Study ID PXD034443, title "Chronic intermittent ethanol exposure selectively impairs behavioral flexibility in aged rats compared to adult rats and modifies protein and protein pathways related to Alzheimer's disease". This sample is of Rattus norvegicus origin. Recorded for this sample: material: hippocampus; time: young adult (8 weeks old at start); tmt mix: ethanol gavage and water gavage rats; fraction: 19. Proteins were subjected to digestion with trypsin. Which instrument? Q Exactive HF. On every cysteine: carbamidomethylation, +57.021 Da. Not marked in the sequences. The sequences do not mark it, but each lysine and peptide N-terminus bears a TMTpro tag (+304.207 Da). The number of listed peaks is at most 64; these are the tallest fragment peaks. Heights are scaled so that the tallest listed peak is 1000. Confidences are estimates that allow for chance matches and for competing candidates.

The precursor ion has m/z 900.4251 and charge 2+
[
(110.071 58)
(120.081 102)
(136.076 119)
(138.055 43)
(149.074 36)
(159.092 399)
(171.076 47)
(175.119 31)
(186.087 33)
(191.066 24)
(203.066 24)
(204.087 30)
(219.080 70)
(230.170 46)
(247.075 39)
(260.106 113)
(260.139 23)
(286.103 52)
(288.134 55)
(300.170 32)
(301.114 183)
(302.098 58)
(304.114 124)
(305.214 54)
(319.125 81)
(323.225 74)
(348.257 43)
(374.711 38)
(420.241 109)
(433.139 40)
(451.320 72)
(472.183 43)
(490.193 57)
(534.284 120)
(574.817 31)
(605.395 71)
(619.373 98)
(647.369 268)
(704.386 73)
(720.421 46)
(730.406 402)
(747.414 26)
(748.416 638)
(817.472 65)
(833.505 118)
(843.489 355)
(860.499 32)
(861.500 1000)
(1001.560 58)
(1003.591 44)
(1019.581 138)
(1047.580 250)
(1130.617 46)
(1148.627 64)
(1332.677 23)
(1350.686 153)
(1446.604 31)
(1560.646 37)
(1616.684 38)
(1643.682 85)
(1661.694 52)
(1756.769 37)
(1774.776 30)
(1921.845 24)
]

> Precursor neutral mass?
1798.836 Da [(m/z − 1.00728) × 2].

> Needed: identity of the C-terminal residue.
Residue: aspartate (D).

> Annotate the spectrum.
{"861.500": "b5+", "748.416": "b4+", "730.406": "b4-H2O+", "159.092": "immonium W", "843.489": "b5-H2O+", "647.369": "b3+", "1047.580": "b6+", "301.114": "y3-H2O+", "1350.686": "b9+", "1019.581": "a6+", "304.114": "int. TSD", "534.284": "b2+", "833.505": "a5+", "260.106": "int. MQ", "420.241": "b1+", "619.373": "a3+", "319.125": "y3+", "219.080": "int. DM-CO", "1148.627": "b7+", "302.098": "y3-NH3+", "490.193": "int. WTSD", "288.134": "int. WT", "305.214": "tag ion", "286.103": "int. TSD-H2O", "720.421": "a4+", "1130.617": "b7-H2O+", "433.139": "y4-NH3+", "247.075": "int. DM", "186.087": "int. QG", "300.170": "int. LW", "191.066": "y2+", "203.066": "int. SD", "260.139": "int. WT-CO", "1332.677": "b9-H2O+"}

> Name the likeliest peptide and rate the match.
DNLTLWTSDMQGD (confident)